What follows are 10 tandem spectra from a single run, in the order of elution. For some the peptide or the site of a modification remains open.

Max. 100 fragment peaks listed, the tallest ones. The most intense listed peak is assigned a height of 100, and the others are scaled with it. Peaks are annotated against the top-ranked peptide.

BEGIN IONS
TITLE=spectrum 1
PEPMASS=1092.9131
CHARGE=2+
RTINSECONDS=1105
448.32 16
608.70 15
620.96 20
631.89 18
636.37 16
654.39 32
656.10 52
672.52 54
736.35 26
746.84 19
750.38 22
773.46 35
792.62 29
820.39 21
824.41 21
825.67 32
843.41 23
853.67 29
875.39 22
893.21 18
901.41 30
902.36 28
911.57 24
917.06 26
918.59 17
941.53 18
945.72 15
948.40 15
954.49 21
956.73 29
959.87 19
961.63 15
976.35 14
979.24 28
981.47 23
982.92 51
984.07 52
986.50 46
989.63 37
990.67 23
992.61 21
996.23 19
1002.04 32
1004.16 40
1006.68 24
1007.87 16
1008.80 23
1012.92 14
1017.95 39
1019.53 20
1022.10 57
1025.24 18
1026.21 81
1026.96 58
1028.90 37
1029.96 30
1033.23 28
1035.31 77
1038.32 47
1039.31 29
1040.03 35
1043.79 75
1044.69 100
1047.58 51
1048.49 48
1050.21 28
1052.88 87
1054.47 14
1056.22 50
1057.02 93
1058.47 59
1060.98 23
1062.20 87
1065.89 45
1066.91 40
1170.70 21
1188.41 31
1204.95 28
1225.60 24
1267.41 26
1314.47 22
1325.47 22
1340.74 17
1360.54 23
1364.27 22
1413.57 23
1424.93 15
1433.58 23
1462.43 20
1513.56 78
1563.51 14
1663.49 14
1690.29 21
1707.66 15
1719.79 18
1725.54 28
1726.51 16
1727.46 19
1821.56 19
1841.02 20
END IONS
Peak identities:
mz,ion
448.32,y4
820.39,y6 +Y[+79.9663]E
981.47,y7 +C[+58.0055]
1325.47,y9 +TY[+79.9663]
1513.56,y11 +TS
1725.54,y13 +PD
672.52,b6
773.46,b7 +T
961.63,b9 +ST
843.41,b8-NH3
1821.56,b14-NH3
654.39,b6-H2O or y9-H2O++
1726.51,y13 isotope
First choice: TTRTPDTSTY[+79.9663]C[+58.0055]Y[+79.9663]ETAEK 0.75

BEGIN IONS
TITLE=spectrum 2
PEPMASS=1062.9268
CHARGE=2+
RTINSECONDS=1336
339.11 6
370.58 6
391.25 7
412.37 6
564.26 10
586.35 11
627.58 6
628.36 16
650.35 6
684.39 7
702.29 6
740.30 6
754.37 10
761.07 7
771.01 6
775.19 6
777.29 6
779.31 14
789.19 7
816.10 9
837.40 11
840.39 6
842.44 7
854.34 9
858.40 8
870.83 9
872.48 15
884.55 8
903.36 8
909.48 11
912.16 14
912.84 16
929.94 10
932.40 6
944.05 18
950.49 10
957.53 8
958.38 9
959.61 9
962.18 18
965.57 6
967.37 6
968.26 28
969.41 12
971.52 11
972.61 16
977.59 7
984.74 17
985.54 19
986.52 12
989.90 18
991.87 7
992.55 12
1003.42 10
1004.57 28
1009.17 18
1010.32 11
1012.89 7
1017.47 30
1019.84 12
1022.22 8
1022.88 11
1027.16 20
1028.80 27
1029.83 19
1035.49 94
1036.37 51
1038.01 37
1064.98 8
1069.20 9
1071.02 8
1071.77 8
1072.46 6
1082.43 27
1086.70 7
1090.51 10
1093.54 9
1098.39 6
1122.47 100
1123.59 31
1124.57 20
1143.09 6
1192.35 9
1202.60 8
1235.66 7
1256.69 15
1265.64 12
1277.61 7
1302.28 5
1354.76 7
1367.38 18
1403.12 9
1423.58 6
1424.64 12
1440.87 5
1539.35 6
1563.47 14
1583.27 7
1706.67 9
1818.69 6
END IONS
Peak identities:
mz,ion
391.25,y3 +EDK
754.37,y6 +SM[+15.9949]E
1035.49,y9 +PPS
1122.47,y10 +S
1235.66,y11 +I
1423.58,y13 +ST
702.29,b6
789.19,b7 +S
1003.42,b9 +TI
1090.51,b10 +S
650.35,y5-NH3
1017.47,y9-H2O
684.39,b6-H2O
872.48,b8-H2O
1072.46,b10-H2O
1706.67,a16
1036.37,y9 isotope
1123.59,y10 isotope
First choice: DY[+79.9663]NASASTISPPSSM[+15.9949]EEDK 0.75 or DYNAS[+79.9663]ASTISPPSSM[+15.9949]EEDK 0.15
Same sequence; the site is what is uncertain.

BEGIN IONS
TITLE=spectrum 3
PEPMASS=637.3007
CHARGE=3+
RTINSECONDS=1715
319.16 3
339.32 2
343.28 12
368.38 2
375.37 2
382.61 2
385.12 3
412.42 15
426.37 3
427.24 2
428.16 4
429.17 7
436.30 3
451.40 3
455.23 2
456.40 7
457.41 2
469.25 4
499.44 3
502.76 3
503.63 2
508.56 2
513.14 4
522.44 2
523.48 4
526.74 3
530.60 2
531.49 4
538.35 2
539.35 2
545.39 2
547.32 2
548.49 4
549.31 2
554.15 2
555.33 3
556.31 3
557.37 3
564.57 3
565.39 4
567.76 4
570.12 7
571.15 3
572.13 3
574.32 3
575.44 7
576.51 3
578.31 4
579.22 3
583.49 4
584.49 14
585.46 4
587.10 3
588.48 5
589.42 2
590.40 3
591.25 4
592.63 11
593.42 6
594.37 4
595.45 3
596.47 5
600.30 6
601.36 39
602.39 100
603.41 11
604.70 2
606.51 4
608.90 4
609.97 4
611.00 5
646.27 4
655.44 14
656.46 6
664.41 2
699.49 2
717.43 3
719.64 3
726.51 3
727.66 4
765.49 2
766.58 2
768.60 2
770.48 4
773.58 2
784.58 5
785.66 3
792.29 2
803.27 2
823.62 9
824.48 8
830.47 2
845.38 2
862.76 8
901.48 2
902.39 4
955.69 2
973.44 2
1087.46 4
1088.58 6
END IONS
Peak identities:
mz,ion
343.28,y3 +PAR
456.40,y4 +I
584.49,y5 +Q
655.44,y6 +A
726.51,y7 +A
823.62,y8 +P
412.42,y8++
646.27,b5
717.43,b6 +A
845.38,b7 +Q
973.44,b8 +Q
1087.46,b9 +N
592.63,b10++ +P
457.41,y4 isotope
585.46,y5 isotope
656.46,y6 isotope
First choice: SVTDY[+79.9663]AQQNPAAQIPAR 0.75 or S[+79.9663]VTDYAQQNPAAQIPAR 0.15 or SVT[+79.9663]DYAQQNPAAQIPAR 0.05
Same sequence; the site is what is uncertain.

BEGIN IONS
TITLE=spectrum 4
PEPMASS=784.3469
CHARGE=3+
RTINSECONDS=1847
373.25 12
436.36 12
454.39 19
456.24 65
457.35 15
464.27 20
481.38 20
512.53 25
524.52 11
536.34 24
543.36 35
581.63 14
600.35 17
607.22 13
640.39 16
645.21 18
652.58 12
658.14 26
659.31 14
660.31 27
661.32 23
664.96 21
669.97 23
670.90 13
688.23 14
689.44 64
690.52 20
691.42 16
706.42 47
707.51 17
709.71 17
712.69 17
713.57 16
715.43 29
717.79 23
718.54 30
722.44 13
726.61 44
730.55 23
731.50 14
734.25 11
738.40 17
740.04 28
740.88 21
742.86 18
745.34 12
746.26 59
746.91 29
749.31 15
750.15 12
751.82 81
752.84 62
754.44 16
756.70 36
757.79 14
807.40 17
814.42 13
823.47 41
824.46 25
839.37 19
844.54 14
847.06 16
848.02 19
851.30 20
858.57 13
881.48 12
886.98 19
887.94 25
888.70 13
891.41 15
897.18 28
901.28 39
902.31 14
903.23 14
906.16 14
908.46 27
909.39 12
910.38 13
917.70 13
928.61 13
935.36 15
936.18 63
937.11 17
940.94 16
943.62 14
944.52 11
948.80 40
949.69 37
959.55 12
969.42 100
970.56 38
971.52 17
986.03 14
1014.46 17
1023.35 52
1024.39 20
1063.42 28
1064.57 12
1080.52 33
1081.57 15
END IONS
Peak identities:
mz,ion
536.34,y4
1023.35,y7 +DEY[+79.9663]
823.47,y13++
936.18,y15++ +PQ
481.38,b4
706.42,b6 +PQ
664.96,b12++
722.44,b13++ or y11-H2O++
908.46,y6 or b15++
751.82,precursor-H3PO4+++
707.51,b6 isotope
1024.39,y7 isotope
First choice: QRPVPQPSSAS[+79.9663]LDEY[+79.9663]TLM[+15.9949]R 0.60 or QRPVPQPS[+79.9663]SASLDEY[+79.9663]TLM[+15.9949]R 0.15 or QRPVPQPSS[+79.9663]ASLDEY[+79.9663]TLM[+15.9949]R 0.15
Same sequence; the site is what is uncertain.

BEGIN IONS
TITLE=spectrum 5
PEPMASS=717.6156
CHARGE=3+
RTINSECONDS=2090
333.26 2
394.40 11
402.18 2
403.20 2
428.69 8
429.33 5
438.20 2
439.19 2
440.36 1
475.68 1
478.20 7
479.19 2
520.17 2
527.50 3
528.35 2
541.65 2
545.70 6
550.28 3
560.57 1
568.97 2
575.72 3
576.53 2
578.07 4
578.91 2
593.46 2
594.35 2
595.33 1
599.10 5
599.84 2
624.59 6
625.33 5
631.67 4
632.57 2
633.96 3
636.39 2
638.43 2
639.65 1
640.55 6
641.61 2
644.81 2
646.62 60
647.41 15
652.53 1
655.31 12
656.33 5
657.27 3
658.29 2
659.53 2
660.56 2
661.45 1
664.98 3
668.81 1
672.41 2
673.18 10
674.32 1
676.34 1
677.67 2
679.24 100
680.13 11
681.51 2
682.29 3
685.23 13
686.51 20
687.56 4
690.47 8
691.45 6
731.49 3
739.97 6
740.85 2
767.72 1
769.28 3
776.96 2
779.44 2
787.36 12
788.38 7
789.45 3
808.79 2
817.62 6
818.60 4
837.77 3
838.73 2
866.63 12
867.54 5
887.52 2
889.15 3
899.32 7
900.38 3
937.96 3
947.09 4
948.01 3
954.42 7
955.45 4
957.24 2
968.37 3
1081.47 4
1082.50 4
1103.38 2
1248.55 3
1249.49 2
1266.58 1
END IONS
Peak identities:
mz,ion
478.20,y4
593.46,y5 +D
690.47,y6 +P
787.36,y7 +P
394.40,y7++
739.97,y12++
866.63,y14++ +PR
947.09,y15++ +C[+58.0055]
673.18,b5
428.69,y8-H3PO4++
568.97,y10-H3PO4++
655.31,b5-H2O
899.32,b7-H2O
550.28,b9-H3PO4++
633.96,b10-H3PO4++
685.23,precursor-H3PO4+++
479.19,y4 isotope
656.33,b5-H2O isotope
674.32,b5 isotope
First choice: EEC[+58.0055]PRPM[+15.9949]S[+79.9663]IS[+79.9663]PPDFSPK 0.90

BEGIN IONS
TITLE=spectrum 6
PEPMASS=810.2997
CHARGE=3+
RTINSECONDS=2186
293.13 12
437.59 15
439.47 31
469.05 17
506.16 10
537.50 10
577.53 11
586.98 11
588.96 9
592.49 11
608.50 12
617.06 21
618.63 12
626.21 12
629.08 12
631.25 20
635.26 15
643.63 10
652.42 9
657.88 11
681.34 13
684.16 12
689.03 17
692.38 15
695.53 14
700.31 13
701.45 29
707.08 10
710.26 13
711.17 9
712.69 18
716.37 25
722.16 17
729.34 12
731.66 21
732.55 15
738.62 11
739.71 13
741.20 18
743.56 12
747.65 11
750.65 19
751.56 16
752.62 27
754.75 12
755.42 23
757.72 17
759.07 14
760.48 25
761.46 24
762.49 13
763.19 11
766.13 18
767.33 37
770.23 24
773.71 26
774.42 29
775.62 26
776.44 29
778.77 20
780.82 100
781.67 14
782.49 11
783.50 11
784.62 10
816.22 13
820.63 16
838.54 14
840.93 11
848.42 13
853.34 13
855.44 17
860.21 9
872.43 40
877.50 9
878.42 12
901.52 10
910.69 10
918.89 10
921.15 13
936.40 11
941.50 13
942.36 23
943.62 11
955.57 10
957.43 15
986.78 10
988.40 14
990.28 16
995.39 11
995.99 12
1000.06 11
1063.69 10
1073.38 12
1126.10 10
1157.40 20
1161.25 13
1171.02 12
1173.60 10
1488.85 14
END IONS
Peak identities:
mz,ion
755.42,y6
941.50,y8 +GE
716.37,b5
872.43,b7 +GV
1173.60,b10 +DSV
995.39,b18++
First choice: DY[+79.9663]EEVGVDSVEGEGEEEGEEY 0.85
Molecular formula: C97H138N21O50P
Monoisotopic mass: 2427.8639 Da
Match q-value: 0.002
Order not fixed by the main ion series: D1-V5, G6-V7, D8-V10, E11-E13, G14-E15, E16-G18, E19-Y21

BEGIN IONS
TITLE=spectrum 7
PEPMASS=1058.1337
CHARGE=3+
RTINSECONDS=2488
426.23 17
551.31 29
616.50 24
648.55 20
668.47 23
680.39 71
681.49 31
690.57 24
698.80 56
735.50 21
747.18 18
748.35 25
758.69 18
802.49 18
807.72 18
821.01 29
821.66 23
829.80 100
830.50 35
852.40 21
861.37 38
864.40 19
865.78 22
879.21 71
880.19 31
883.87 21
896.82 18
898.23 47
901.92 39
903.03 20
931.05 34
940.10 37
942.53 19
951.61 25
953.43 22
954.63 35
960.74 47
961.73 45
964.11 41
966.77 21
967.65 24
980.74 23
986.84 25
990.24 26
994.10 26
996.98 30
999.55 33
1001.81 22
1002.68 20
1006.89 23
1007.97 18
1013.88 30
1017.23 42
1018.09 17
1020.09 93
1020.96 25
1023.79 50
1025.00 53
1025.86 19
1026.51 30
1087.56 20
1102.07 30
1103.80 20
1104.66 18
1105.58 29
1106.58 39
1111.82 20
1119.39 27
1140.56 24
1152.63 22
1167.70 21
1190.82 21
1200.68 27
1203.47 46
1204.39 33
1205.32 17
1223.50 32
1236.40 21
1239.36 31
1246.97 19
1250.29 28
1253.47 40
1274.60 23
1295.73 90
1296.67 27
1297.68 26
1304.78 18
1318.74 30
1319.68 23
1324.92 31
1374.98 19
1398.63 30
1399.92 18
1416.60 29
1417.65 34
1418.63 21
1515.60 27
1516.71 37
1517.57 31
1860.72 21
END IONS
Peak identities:
mz,ion
551.31,y4
680.39,y5 +E
953.43,y8 +SSV
1111.82,y10 +GT
1295.73,y12 +PS
648.55,y12++
829.80,y15++ +FNT
879.21,y16++ +V
960.74,y17++ +Y
1017.23,y18++ +L
1167.70,y21++ +DGE
1203.47,y22++ +A
954.63,b9
1140.56,b11 +GE
1253.47,b12 +L
1416.60,b13 +Y
1515.60,b14 +V
758.69,b14++
1398.63,b13-H2O
681.49,y5 isotope
1296.67,y12 isotope
First choice: VS[+79.9663]PSSTEADGELYVFNTPSGTSSVETQM[+15.9949]R 0.55 or VSPSS[+79.9663]TEADGELYVFNTPSGTSSVETQM[+15.9949]R 0.15 or VSPS[+79.9663]STEADGELYVFNTPSGTSSVETQM[+15.9949]R 0.15 or VSPSST[+79.9663]EADGELYVFNTPSGTSSVETQM[+15.9949]R 0.05
Same sequence; the site is what is uncertain.

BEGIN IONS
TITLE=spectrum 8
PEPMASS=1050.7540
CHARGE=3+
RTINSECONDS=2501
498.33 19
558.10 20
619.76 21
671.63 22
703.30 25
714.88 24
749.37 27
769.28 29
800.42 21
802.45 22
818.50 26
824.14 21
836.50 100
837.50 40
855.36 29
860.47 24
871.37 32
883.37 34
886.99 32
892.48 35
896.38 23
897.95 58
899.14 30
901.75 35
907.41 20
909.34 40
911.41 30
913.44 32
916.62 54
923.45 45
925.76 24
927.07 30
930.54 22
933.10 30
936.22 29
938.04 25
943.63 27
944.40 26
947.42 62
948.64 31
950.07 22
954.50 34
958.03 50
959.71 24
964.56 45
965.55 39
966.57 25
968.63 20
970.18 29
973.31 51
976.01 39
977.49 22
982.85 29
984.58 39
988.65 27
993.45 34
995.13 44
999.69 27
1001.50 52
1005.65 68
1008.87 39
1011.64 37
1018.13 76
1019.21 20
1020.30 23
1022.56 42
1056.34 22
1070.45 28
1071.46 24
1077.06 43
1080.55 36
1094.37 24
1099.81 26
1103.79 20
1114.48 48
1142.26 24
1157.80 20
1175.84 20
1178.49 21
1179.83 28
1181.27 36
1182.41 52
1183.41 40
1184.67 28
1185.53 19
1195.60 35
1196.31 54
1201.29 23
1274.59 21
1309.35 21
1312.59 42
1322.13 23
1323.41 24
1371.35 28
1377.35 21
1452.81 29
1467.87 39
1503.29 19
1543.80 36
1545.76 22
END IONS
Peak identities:
mz,ion
1312.59,y11
1114.48,y18++
1196.31,y19++ +Y
703.30,b7
923.45,b9 +GY
1070.45,b10 +F
855.36,b15++
984.58,b17++ +EE
1157.80,b20++ +FAQ
1201.29,b21++ +S
1175.84,y20-H3PO4++
1018.13,precursor-H3PO4+++
First choice: EGTQASEGYFS[+79.9663]QSQEEEFAQSEELC[+58.0055]AK 0.50 or EGTQASEGYFSQS[+79.9663]QEEEFAQSEELC[+58.0055]AK 0.35
Same sequence; the site is what is uncertain.

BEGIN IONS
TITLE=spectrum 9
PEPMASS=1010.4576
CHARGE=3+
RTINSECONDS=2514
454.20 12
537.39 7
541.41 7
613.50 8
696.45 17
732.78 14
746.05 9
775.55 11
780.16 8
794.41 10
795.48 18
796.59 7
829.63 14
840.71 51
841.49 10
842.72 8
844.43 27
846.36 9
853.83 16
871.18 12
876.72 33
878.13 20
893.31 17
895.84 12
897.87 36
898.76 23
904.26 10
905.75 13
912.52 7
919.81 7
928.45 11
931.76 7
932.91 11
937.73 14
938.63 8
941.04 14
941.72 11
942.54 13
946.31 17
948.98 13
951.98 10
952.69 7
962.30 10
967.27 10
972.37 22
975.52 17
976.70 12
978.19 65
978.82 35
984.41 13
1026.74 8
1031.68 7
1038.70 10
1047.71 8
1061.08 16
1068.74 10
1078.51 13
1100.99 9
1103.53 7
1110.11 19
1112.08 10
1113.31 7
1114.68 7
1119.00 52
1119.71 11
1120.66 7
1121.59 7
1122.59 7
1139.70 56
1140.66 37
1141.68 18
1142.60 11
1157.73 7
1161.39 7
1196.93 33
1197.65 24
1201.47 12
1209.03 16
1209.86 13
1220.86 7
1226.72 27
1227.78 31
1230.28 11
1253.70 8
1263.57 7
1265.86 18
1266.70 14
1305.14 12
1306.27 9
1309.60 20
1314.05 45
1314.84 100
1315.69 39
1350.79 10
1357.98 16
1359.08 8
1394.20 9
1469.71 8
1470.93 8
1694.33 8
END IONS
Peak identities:
mz,ion
1139.70,y11
1226.72,y12 +S
1469.71,y13 +Y[+79.9663]
840.71,y15++ +PL
1209.03,y21++
1265.86,y22++ +L
876.72,y23+++ +P
1357.98,y24++ +S
905.75,y24+++
1263.57,b11
1350.79,b12 +S
946.31,b16++
1121.59,y11-H2O
696.45,b7-H3PO4
1078.51,b10-H3PO4
794.41,y8 or b7
1314.05,y23++ or b23++
978.19,precursor-H3PO4+++
1140.66,y11 isotope
First choice: SDISPLT[+79.9663]PRESSPLY[+79.9663]SPTFSDSTSAVK 0.65 or SDISPLTPRESS[+79.9663]PLY[+79.9663]SPTFSDSTSAVK 0.15 or SDISPLTPRES[+79.9663]SPLY[+79.9663]SPTFSDSTSAVK 0.05
Same sequence; the site is what is uncertain.

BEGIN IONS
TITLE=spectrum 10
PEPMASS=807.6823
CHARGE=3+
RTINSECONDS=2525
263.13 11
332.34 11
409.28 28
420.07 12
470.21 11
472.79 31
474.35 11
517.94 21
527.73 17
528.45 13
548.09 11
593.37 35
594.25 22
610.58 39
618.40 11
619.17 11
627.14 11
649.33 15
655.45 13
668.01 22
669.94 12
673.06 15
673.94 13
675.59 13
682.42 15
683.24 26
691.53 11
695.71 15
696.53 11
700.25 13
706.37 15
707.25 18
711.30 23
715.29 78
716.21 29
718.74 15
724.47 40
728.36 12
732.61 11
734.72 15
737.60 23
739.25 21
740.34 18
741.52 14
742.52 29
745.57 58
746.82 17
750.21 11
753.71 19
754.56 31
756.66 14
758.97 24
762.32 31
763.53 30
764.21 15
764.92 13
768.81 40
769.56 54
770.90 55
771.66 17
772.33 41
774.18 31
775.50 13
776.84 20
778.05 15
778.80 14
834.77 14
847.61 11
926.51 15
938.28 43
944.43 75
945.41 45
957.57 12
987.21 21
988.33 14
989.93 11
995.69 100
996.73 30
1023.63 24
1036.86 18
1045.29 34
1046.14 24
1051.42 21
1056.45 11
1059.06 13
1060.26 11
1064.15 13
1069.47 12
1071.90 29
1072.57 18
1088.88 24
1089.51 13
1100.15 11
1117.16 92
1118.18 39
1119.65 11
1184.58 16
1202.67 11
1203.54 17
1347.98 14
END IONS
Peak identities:
mz,ion
409.28,y3 +PHR
593.37,y5 +PS
944.43,y8 +PSS[+79.9663]
472.79,y8++
1072.57,y9 +Q
610.58,y10++ +F
668.01,y11++ +D
724.47,y12++ +L
938.28,y15++ +Y[+79.9663]LA
995.69,y16++ +D
1045.29,y17++ +V
1117.16,y19++ +GS
772.33,b7-H2O
675.59,b12++ or y12-H3PO4++
945.41,y8 isotope
First choice: STGSVDY[+79.9663]LALDFQPSS[+79.9663]PSPHR 0.55 or STGSVDY[+79.9663]LALDFQPSSPS[+79.9663]PHR 0.25 or STGSVDY[+79.9663]LALDFQPS[+79.9663]SPSPHR 0.10
Same sequence; the site is what is uncertain.

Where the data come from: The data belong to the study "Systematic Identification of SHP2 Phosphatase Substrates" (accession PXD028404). The sample is from Homo sapiens. Experimental condition: strain: HEK293 SHP2 knockout; material: cells; genotype: SHP2 C459S/D425A substrate-trapping mutant; treatment: EGF; extract: SHP2 substrate-trap immunoprecipitation, PolyMAC phosphopeptide enrichment. The peptides result from digestion with trypsin. How were the spectra acquired? On LTQ Orbitrap Velos, using CID. MS2 resolution: low (0.5 m/z tolerance).